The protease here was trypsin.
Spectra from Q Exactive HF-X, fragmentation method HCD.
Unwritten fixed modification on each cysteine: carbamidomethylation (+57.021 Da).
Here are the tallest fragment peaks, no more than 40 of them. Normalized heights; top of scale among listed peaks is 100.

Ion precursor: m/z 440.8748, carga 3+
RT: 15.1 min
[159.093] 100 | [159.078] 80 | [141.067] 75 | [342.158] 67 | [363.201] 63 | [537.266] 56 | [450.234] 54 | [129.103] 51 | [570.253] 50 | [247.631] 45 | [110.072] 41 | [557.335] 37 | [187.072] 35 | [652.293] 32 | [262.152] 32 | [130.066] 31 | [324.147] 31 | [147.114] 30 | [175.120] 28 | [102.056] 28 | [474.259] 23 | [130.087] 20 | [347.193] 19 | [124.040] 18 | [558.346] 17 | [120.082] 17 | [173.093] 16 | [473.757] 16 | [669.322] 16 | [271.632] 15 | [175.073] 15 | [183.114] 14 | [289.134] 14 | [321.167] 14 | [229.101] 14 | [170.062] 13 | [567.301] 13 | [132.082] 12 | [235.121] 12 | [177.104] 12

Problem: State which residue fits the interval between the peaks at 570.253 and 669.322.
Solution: Here the gap is 99.069, a match for valine (V) with its residue mass of 99.068.

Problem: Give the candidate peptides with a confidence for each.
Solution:
* GFHPMVDSSTSR - high

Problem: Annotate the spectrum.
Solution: 110.072 (immonium H); 120.082 (immonium F); 175.120 (y(1)); 177.104 (a(2)); 262.152 (y(2)); 324.147 (b(3)-H2O); 342.158 (b(3)); 363.201 (y(3)); 450.234 (y(4)); 537.266 (y(5)); 570.253 (b(5)); 652.293 (y(6)); 669.322 (b(6))

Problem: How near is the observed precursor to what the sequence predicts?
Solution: The calculated m/z equals 440.8716; accordingly, the error equals +7.4 ppm.

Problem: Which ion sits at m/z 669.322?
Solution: m/z 669.322 corresponds to b(6), i.e. the first 6 residues (GFHPMV), charge 1+.